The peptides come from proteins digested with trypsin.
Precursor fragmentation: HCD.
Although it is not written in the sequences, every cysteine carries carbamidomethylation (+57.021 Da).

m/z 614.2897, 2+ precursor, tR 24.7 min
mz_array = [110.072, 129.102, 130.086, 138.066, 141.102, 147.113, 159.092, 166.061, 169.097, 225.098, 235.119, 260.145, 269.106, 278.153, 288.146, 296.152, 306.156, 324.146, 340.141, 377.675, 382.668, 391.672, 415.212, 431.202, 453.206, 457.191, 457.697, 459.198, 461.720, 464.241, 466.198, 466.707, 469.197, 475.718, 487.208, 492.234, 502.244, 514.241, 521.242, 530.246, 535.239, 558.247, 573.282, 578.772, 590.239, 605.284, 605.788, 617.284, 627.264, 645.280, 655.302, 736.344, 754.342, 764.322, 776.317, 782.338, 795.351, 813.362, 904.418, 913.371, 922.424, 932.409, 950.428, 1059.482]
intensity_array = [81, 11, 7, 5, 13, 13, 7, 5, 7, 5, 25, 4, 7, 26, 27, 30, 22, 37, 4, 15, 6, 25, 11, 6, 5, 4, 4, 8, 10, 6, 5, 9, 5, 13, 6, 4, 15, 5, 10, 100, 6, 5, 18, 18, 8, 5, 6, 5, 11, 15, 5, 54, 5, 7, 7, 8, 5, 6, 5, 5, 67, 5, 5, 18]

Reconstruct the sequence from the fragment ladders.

With m/z 614.2897 and charge 2+, the precursor has a neutral mass of 1226.565 Da.

y ladder from the C-terminus, baseline water + proton = 19.018:
y1 147.113: +128.095 = K
y2 278.153: +131.040 = M
y3 415.212: +137.059 = H
y4 502.244: +87.032 = S
y5 573.282: +71.038 = A
y6 736.344: +163.062 = Y
y7 922.424: +186.080 = W
y8 1059.482: +137.058 = H
Interval from the last y ion to the full peptide (MH+): 168.09 = perhaps A + P (order unknown)

From a start of one proton (1.007), the b ions read from the N-terminal end:
b2 169.097: +168.090 = perhaps A + P (order unknown)
b3 306.156: +137.059 = H
b4 492.234: +186.078 = W
b5 655.302: +163.068 = Y
b7 813.362: +158.060 = perhaps A + S, or G + T (order unknown)
b8 950.428: +137.066 = H
What is left from the last b ion to MH+ less water: 259.13 = perhaps K + M (order unknown)

Combined: [168.090 Da]HWYASHMK. These steps give only the mass of each gap.

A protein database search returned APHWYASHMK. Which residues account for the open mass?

- AP: calculated 168.090, observed 168.090
Peptide mass: 1226.565 Da (calculated).

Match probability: 0.99
Fragment annotation: 530.246 [y8^2] | 110.072 [Imm-H] | 922.424 [y7] | 736.344 [y6] | 324.146 [internal HW] | 296.152 [internal HW-CO] | 288.146 [b3-H2O] | 278.153 [y2] | 235.119 [internal PH] | 306.156 [b3] | 578.772 [y9^2] | 1059.482 [y8] | 573.282 [y5] | 502.244 [y4] | 475.718 [b8^2] | 147.113 [y1] | 141.102 [a2] | 415.212 [y3] | 129.102 [y1-H2O] | 521.242 [y8-H2O^2] | 461.720 [y7^2] | 466.707 [b8-H2O^2] | 459.198 [internal YASH] | 130.086 [y1-NH3] | 169.097 [b2] | 159.092 [Imm-W] | 269.106 [internal HM] | 605.788 [precursor-H2O^2 iso1] | 487.208 [internal HWY] | 813.362 [b7] | 464.241 [a4] | 453.206 [y7-NH3^2] | 605.284 [precursor-H2O^2] | 655.302 [b5] | 225.098 [internal SH] | 904.418 [y7-H2O] | 950.428 [b8] | 932.409 [b8-H2O] | 558.247 [internal HWYA] | 795.351 [b7-H2O] | 492.234 [b4] | 260.145 [y2-H2O]